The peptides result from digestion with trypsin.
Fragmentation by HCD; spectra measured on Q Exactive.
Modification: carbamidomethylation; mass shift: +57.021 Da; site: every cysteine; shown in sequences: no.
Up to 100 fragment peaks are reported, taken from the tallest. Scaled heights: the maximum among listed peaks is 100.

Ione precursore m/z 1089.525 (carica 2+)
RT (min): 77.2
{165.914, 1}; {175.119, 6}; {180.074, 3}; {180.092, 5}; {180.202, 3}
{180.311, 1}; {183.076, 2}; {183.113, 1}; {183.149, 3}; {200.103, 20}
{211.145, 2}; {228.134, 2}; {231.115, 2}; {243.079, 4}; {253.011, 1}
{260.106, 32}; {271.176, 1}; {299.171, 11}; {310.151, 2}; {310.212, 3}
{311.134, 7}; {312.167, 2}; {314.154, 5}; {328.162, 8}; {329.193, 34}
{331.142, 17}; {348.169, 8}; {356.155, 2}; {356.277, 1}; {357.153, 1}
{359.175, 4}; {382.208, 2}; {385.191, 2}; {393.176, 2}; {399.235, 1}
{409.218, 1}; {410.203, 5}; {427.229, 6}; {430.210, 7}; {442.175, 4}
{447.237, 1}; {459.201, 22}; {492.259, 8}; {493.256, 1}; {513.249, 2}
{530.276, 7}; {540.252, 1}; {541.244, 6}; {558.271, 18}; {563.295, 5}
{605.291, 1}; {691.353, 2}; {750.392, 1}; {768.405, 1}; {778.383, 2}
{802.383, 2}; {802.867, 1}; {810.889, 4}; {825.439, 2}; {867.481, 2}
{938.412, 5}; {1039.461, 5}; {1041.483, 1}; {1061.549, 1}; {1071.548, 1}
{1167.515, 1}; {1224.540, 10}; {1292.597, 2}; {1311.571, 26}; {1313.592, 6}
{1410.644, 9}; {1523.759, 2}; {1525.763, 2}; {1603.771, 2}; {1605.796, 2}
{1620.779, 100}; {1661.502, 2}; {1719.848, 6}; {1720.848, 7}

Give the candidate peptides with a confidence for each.
MQAQVPLVSGQTCSQAYPGR - 99%

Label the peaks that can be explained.
175.119 y1, 183.149 internal PL-28, 200.103 internal QA, 211.145 internal PL, 228.134 internal QV, 243.079 b2-17, 260.106 b2, 299.171 internal AQV, 310.212 internal VPL, 312.167 y3-17, 328.162 internal QAQ, 329.193 y3, 331.142 b3, 427.229 internal QAQV, 442.175 b4-17, 459.201 b4, 492.259 y4, 530.276 a5, 541.244 b5-17, 558.271 b5, 563.295 y5, 691.353 y6, 750.392 b7-18, 768.405 b7, 778.383 y7, 802.383 y15-17^2, 810.889 y15^2, 867.481 b8, 938.412 y8, 1039.461 y9, 1167.515 y10, 1224.540 y11, 1311.571 y12, 1410.644 y13, 1620.779 y15, 1719.848 y16, 1720.848 y16 iso1

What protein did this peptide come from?
Peptidase S1 domain-containing protein (NEMVEDRAFT_v1g124911, A7SNJ9), residues 146 to 165.

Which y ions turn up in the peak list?
y1, y3, y4, y5, y6, y7, y8, y9, y10, y11, y12, y13, y15 and y16.